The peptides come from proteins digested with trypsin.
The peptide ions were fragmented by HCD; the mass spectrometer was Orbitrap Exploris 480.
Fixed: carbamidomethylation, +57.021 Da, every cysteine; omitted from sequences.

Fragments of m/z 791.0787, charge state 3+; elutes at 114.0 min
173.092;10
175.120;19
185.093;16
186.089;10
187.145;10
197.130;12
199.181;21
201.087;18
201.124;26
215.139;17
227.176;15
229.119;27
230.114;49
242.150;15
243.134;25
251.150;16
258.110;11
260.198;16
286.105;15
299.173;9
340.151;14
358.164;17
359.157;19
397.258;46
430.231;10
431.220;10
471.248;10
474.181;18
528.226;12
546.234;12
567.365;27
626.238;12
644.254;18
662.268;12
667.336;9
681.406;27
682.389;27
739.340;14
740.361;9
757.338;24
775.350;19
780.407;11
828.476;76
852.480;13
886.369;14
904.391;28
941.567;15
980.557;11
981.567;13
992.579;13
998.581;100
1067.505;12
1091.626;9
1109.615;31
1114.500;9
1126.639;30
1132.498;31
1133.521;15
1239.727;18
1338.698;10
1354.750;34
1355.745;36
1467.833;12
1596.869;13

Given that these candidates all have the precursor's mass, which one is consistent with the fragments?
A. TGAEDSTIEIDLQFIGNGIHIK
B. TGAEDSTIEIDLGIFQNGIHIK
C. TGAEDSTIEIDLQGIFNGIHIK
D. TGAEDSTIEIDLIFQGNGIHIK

Option C.

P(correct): 0.99
Peak labels: AE-CO internal (173.092), QG internal (186.089), TI-CO internal (187.145), TI-H2O internal (197.130), AE internal (201.087), ID-CO internal (201.124), TI internal (215.139), ID internal (229.119), b3 (230.114), LQ internal (242.150), IE internal (243.134), IH internal (251.150), GAE internal (258.110), y2 (260.198), LQG internal (299.173), EID-H2O internal (340.151), EID internal (358.164), b4 (359.157), y3 (397.258), IEID internal (471.248), b5 (474.181), y5 (567.365), b7-H2O (644.254), b7 (662.268), y6 (681.406), b8-H2O (757.338), b8 (775.350), y7 (828.476), b9 (904.391), y8 (941.567), y9 (998.581), y10-NH3 (1109.615), b11-H2O (1114.500), y10 (1126.639), b11 (1132.498), y11 (1239.727), y12 (1354.750), y12 iso1 (1355.745), y13 (1467.833), y14 (1596.869)